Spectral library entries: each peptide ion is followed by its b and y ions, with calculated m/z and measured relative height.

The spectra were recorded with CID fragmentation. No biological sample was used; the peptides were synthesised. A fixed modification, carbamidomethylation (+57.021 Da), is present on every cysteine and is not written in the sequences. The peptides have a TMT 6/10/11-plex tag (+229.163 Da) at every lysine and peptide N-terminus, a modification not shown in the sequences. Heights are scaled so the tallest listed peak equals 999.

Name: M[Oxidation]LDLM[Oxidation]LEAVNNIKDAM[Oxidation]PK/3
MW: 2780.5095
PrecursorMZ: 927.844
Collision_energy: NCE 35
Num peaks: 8
473.328 999 y2
605.317 500 b3
691.401 999 y4
806.428 500 y5
837.984 500 y11(2+)
1046.065 999 b14(2+)
1089.107 500 y15(2+)
1155.101 999 b16(2+)

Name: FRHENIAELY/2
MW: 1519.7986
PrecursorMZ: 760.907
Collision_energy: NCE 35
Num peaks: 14
295.165 10 y2
457.246 70 b5(2+)
513.788 100 b6(2+)
533.340 20 b2
549.306 180 b7(2+)
613.828 999 b8(2+)
670.399 430 b3
799.441 30 b4
851.415 10 y7
913.484 20 b5
988.473 10 y8
1026.568 20 b6
1097.605 30 b7
1226.648 40 b8

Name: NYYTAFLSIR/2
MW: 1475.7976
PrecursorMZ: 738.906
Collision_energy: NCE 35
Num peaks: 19
288.203 77 y2
344.213 653 b1
375.235 77 y3
404.240 77 y7(2+)
488.319 154 y4
507.276 461 b2
567.303 77 y9(2+)
635.388 269 y5
670.340 768 b3
706.425 423 y6
771.387 384 b4
807.472 577 y7
842.425 999 b5
970.536 845 y8
989.493 807 b6
1102.577 653 b7
1133.599 692 y9
1189.609 346 b8
1302.693 192 b9

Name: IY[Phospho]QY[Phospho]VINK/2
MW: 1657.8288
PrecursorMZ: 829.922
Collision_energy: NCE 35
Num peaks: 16
343.254 579 b1
376.276 609 y1
473.254 240 y5(2+)
490.319 669 y2
586.284 619 b2
603.403 679 y3
658.798 40 y7(2+)
702.471 370 y4
714.343 210 b3
945.501 160 y5
957.372 340 b4
1056.441 999 b5
1073.559 70 y6
1169.525 589 b6
1283.568 539 b7
1316.589 769 y7

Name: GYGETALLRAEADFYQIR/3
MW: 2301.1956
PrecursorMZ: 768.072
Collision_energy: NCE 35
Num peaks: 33
287.192 20 b1
288.203 10 y2
416.262 20 y3
450.255 30 b2
507.276 30 b3
579.325 40 y4
595.840 130 b9(2+)
631.359 50 b10(2+)
634.823 20 y10(2+)
636.319 150 b4
691.365 30 y11(2+)
695.880 180 b11(2+)
726.393 769 y5
731.399 120 b12(2+)
737.367 70 b5
747.907 100 y12(2+)
783.425 10 y13(2+)
788.912 999 b13(2+)
808.404 170 b6
833.949 290 y14(2+)
841.420 80 y6
862.446 270 b14(2+)
898.471 30 y15(2+)
912.457 180 y7
921.488 160 b7
926.981 40 y16(2+)
943.978 140 b15(2+)
1008.513 569 y17(2+)
1034.572 50 b8
1041.500 70 y8
1064.549 150 b17(2+)
1112.537 170 y9
1190.673 10 b9

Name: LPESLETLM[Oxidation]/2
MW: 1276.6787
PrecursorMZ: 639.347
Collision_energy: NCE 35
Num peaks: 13
279.137 127 y2
343.254 109 b1
380.185 182 y3
509.228 109 y4
569.350 54 b3
622.312 36 y5
656.382 36 b4
709.344 36 y6
769.466 182 b5
898.508 418 b6
935.439 109 y8
999.556 327 b7
1112.640 999 b8

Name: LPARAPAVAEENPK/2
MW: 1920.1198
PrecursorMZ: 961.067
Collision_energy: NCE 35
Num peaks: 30
343.254 208 b1
376.276 749 y1
440.307 42 b2
473.328 999 y2
511.344 42 b3
587.371 375 y3
603.364 83 b10(2+)
627.848 42 y10(2+)
667.445 333 b4
705.899 42 y11(2+)
716.414 333 y4
724.907 375 b12(2+)
738.482 208 b5
773.433 208 b13(2+)
789.944 375 y13(2+)
845.457 291 y5
906.572 291 b7
916.494 916 y6
1005.641 166 b8
1015.562 125 y7
1076.678 125 b9
1086.599 83 y8
1183.652 291 y9
1205.720 416 b10
1254.689 208 y10
1334.763 583 b11
1448.806 791 b12
1481.827 42 y12
1545.859 83 b13
1578.880 333 y13

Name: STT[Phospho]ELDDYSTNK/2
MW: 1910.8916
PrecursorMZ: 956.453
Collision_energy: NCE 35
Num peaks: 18
317.202 60 b1
376.276 370 y1
418.250 60 b2
490.319 120 y2
591.366 70 y3
599.264 40 b3
657.325 30 y9(2+)
678.398 190 y4
728.307 90 b4
747.832 40 y10(2+)
798.356 40 y11(2+)
841.391 999 b5
1071.516 529 y7
1184.600 270 y8
1234.508 90 b8
1313.642 589 y9
1536.630 50 b11
1595.704 30 y11

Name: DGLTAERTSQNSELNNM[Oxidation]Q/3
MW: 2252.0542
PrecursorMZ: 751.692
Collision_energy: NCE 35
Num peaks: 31
294.112 60 y2
345.197 40 b1
408.155 80 y3
486.769 100 b7(2+)
515.303 10 b3
522.198 140 y4
537.293 50 b8(2+)
580.809 90 b9(2+)
616.350 30 b4
635.282 160 y5
644.838 120 b10(2+)
687.387 40 b5
701.860 310 b11(2+)
719.323 130 y12(2+)
745.376 20 b12(2+)
764.324 30 y6
783.844 20 y13(2+)
809.897 779 b13(2+)
816.430 40 b6
819.363 20 y14(2+)
851.356 50 y7
866.439 999 b14(2+)
869.887 20 y15(2+)
923.461 579 b15(2+)
954.939 20 y17(2+)
965.399 40 y8
972.531 110 b7
980.482 350 b16(2+)
1054.000 380 b17(2+)
1093.458 10 y9
1180.490 10 y10